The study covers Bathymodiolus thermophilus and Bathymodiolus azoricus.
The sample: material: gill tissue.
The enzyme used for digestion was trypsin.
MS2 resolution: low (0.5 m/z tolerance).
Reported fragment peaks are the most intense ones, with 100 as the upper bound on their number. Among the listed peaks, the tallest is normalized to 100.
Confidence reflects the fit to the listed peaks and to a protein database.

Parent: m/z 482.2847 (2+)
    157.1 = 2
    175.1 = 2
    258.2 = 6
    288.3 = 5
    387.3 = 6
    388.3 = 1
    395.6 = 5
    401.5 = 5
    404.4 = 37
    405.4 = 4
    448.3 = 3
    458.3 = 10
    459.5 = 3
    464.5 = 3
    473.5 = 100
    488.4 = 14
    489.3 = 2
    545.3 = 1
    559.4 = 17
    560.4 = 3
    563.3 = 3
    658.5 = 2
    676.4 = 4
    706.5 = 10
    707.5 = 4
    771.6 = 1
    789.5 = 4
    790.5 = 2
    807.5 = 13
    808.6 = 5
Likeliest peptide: GVTFASILR (near certain, 99%)
Precursor mass error: -0.1 ppm
Intensity explained: 93%
Backbone bonds with an ion: 7 of 8
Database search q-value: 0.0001
Order not shown by the fragments: G1-V2
What each peak is:
y1 175.1
y2 288.3
y3 401.5
y4 488.4
y5 559.4
y6 706.5
y7 807.5
y7 2+ 404.4
b3 258.2
b6 563.3
b7 676.4
b4-H2O 387.3
b5-H2O 458.3
b6-H2O 545.3
b7-H2O 658.5
b8-H2O 771.6
a5 448.3
precursor-H2O 2+ 473.5
b4-H2O M+1 388.3
b5-H2O M+1 459.5
y4 M+1 489.3
y5 M+1 560.4
y6 M+1 707.5
y7 M+1 808.6